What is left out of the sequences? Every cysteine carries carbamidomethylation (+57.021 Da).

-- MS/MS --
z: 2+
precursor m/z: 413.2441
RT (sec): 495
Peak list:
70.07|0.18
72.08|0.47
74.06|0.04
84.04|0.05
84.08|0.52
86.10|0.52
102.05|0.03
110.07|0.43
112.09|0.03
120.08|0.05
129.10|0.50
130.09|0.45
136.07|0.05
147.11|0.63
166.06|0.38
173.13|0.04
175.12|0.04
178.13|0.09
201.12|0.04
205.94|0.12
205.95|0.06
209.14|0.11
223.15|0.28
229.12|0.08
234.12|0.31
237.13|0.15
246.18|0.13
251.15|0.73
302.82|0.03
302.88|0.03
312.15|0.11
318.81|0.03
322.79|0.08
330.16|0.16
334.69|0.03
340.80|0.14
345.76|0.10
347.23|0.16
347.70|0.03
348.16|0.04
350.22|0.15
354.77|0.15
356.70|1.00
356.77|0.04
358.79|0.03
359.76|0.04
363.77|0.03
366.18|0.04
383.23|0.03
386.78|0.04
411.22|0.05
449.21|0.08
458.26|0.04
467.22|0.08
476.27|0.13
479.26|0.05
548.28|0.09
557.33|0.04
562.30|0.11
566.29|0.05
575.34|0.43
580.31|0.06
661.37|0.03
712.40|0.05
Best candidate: LHVETVK
Estimated probability: 99%
Modified residues: none
Molecular formula: C37H64N10O11
Calculated monoisotopic mass: 824.4756 Da
Precursor error: -2.4 ppm
Share of listed intensity explained: 77%
Bond coverage: 6 of 6
Neutral mass: 824.474 Da
Order taken from the database: none
Explained peaks: imm(V) (72.08) | imm(T) (74.06) | imm(E-H2O) (84.04) | imm(K-NH3) (84.08) | imm(L/I) (86.10) | imm(E) (102.05) | imm(H) (110.07) | y(1)-H2O (129.10) | y(1)-NH3 (130.09) | y(1) (147.11) | internal-TV-CO (173.13) | internal-TV (201.12) | internal-HV-CO (209.14) | a(2) (223.15) | internal-VE (229.12) | internal-HV (237.13) | y(2) (246.18) | b(2) (251.15) | internal-VET-H2O (312.15) | internal-VET (330.16) | y(3) (347.23) | y(6)-H2O(2+) (347.70) | internal-HVE-H2O (348.16) | b(3) (350.22) | y(6)(2+) (356.70) | internal-HVE (366.18) | y(4)-H2O (458.26) | internal-HVET (467.22) | y(4) (476.27) | b(4) (479.26) | y(5)-H2O (557.33) | b(5)-H2O (562.30) | y(5) (575.34) | b(5) (580.31) | b(6)-H2O (661.37) | y(6) (712.40)

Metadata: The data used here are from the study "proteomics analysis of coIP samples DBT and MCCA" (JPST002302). Biological source: Mus musculus. Experimental condition: genotype: wild type; treatment: anti-DBT antibody pull-down. The protein sample was treated with trypsin for digestion. Mass spectrometer Q Exactive, fragmentation HCD.